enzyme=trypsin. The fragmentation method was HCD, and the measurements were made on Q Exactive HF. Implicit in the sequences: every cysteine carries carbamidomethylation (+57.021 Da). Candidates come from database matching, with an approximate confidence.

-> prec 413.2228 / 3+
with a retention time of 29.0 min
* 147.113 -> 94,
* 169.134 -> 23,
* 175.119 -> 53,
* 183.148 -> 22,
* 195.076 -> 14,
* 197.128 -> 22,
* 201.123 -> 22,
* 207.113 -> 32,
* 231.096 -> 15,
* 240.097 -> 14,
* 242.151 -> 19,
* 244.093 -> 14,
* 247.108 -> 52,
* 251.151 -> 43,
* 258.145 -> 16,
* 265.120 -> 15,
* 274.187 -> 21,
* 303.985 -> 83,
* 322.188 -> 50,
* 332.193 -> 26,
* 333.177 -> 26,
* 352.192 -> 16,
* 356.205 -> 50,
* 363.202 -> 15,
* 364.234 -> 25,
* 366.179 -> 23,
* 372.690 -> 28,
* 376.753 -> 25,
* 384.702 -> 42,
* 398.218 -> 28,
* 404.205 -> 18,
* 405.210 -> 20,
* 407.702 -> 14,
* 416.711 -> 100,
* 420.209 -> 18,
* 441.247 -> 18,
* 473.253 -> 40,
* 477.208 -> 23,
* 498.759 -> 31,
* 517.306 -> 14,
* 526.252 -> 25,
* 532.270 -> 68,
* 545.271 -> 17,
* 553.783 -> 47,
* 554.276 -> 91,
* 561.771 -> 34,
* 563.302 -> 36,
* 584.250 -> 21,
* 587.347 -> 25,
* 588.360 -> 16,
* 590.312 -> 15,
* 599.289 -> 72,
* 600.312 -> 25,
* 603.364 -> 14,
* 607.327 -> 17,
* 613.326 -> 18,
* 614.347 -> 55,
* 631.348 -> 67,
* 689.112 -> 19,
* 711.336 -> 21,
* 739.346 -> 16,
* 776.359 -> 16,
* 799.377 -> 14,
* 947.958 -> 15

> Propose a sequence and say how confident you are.
LQDLHVAEGQK (prob. 0.99)

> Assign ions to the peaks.
147.11: y1, 242.15: b2, 258.15: y2-NH3, 332.19: y3, 366.18: internal DLH, 384.70: y7++, 441.25: y8++, 498.76: y9++, 532.27: y5, 553.78: y10-H2O++, 554.28: y10-NH3++, 607.33: b5, 613.33: y6-H2O, 631.35: y6

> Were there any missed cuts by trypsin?
No.

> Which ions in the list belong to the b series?
b2 and b5.